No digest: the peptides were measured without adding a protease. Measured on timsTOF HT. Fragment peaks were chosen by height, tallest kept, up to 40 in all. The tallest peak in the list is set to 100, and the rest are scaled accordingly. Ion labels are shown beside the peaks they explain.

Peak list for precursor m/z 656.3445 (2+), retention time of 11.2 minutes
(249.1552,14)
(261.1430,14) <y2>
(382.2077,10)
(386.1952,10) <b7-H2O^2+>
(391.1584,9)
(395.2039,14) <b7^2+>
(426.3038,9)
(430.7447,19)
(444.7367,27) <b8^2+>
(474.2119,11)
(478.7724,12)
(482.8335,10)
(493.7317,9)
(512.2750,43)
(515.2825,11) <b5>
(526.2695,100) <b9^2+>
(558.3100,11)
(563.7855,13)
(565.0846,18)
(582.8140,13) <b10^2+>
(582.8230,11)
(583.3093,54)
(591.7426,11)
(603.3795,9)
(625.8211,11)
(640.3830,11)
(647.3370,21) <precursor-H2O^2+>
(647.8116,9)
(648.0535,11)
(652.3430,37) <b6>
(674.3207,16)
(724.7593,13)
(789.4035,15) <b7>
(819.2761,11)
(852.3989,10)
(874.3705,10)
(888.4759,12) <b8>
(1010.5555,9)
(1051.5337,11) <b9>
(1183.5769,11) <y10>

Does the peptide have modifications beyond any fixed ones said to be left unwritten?
No.

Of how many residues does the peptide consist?
The peptide is 11 residues long.

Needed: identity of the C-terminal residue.
Glutamate (E)

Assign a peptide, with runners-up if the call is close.
KALSDHHVYLE - highly likely

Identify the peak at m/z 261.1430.
The ion at m/z 261.1430 is y2, corresponding to the last 2 residues (LE), charge 1+.